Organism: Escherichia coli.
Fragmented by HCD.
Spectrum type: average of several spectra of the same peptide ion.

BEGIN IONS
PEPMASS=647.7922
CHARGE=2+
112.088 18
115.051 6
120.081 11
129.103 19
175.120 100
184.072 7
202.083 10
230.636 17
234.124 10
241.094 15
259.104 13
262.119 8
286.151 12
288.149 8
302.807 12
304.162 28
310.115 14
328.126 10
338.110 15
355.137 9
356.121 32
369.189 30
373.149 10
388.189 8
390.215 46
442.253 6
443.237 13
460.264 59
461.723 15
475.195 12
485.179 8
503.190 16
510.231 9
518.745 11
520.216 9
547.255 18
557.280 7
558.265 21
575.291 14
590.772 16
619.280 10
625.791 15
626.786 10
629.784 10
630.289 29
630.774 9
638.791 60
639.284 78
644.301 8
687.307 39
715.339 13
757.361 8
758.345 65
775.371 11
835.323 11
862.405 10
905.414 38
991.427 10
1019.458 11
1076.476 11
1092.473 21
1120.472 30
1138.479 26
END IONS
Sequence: GGSGNFAEDRER
Est. probability: 99%
Elemental formula: C51H79N19O21
Monoisotopic mass: 1293.5698 Da
Share of listed intensity explained: 74%
Cleavages seen: 10 of 11
Protein match: Uncharacterized protein YmdF (ymdF, P56614)
Order not fixed by the main ion series: A7-E8
Peak annotations: {"175.120": "y1", "639.284": "precursor-NH3++", "758.345": "y6-NH3", "638.791": "precursor-H2O++", "460.264": "y3", "687.307": "y5-NH3", "905.414": "y7-NH3", "356.121": "b5-NH3", "1120.472": "b11", "304.162": "y2", "1092.473": "a11", "558.265": "y4-NH3", "547.255": "y9++", "112.088": "immonium R-NH3", "590.772": "y10++", "503.190": "b6-NH3", "241.094": "b4-H2O", "461.723": "y7++", "575.291": "y4", "443.237": "y3-NH3", "259.104": "b4", "286.151": "y2-H2O", "1019.458": "y8-NH3", "120.081": "immonium F", "835.323": "b9", "1076.476": "y9-NH3", "775.371": "y6", "518.745": "y8++", "234.124": "internal NF-CO", "202.083": "b3", "619.280": "y11++", "373.149": "b5", "991.427": "b10", "520.216": "b6", "355.137": "b5-H2O", "510.231": "y8-NH3++", "262.119": "internal NF", "388.189": "y6++", "757.361": "y6-H2O", "184.072": "b3-H2O", "557.280": "y4-H2O", "442.253": "y3-H2O", "115.051": "b2"}